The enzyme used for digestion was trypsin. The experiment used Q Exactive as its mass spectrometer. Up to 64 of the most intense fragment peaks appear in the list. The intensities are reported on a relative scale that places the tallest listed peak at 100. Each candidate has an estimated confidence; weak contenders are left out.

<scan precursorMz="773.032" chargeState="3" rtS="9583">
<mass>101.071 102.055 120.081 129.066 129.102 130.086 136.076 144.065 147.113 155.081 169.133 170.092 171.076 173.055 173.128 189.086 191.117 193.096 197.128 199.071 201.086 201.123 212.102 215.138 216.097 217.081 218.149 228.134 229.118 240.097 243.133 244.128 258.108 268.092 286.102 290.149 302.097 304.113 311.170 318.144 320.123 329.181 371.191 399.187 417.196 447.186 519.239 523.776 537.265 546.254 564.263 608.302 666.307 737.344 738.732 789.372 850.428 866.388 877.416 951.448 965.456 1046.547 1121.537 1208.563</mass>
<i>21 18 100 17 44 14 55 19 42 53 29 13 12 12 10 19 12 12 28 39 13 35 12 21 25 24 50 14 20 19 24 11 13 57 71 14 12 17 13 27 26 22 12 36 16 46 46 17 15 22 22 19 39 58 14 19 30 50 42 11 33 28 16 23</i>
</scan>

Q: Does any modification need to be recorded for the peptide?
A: Modifications to report: none.

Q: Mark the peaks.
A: y1 (147.113); y2 (218.149); y5 (519.239); y6 (666.307); y7 (737.344); y8 (866.388); y9 (965.456); y11 (1121.537); y17(2+) (877.416); b2 (217.081); b3 (304.113); b4 (417.196); b5 (564.263); y1-18 (129.102); y1-17 (130.086); y2-17 (201.123); y3-18 (329.181); b2-18 (199.071); b3-18 (286.102); b4-18 (399.187); b5-18 (546.254); a2 (189.086); PG internal (155.081); GD internal (173.055); EA internal (201.086); EV internal (229.118); VSG internal (244.128); GDE internal (302.097); PGY internal (318.144); FGD internal (320.123); PGYE internal (447.186); imm(E) (102.055); imm(F) (120.081); imm(Y) (136.076)

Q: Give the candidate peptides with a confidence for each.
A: DTSLFPGYEVSGVVEAFGDEAK
Estimated probability: 0.99

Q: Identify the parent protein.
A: Bm7560 (Bm7560, A0A0K0JSW5), residues 67 to 88.

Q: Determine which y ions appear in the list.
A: y1, y2, y5, y6, y7, y8, y9, y11 and y17.